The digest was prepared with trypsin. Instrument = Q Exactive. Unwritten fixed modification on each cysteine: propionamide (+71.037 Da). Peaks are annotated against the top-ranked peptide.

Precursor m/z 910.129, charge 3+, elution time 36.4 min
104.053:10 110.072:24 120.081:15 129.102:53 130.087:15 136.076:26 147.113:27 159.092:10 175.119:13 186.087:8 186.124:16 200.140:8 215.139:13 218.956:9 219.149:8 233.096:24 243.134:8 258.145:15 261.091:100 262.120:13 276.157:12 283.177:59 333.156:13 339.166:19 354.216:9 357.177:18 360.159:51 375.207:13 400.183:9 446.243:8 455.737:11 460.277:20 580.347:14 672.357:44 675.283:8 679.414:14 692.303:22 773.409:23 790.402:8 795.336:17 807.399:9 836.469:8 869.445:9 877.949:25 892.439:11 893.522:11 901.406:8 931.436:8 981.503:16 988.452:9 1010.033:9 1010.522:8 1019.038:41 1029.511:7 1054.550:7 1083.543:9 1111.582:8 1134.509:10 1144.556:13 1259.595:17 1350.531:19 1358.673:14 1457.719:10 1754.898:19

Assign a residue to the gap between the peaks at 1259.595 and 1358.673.
Spacing 99.078 -> valine (V), residue mass 99.068.

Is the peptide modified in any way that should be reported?
No, none to report.

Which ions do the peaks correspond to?
147.113: y(1) +K
276.157: y(2) +E
460.277: y(4) +AL
672.357: y(6) +PD
773.409: y(7) +T
455.737: y(8)^2 +H
981.503: y(9) +A
1144.556: y(10) +Y
1259.595: y(11) +D
1358.673: y(12) +V
1457.719: y(13) +V
1754.898: y(16) +PTV
877.949: y(16)^2
1019.038: y(19)^2 +PGK
1054.550: y(20)^2 +A
1111.582: y(21)^2 +N
261.091: b(2) +ME
360.159: b(3) +V
692.303: b(6) +FNA
129.102: y(1)-18
130.087: y(1)-17
258.145: y(2)-18
892.439: y(8)-18
869.445: y(16)-17^2
1010.033: y(19)-18^2
1010.522: y(19)-17^2
675.283: b(6)-17
233.096: a(2)
186.087: internal NA
186.124: internal GK
215.139: internal LE-28
243.134: internal LE
262.120: internal FN
283.177: internal PGK
333.156: internal FNA
354.216: internal APGK
580.347: internal PGKPTV
104.053: immonium M
110.072: immonium H
120.081: immonium F
136.076: immonium Y

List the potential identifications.
1) MEVFNAPGKPTVVVDYAHTPDALEK | 0.99

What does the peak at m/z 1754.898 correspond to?
For m/z 1754.898, the assignment is y(16): the last 16 residues (PTVVVDYAHTPDALEK), charge 1+.

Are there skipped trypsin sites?
Zero.

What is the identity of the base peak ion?
m/z 261.091 is identified as b(2), representing the first 2 residues (ME), charge 1+.

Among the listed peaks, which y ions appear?
y1, y2, y4, y6, y7, y8, y9, y10, y11, y12, y13, y16, y19, y20 and y21.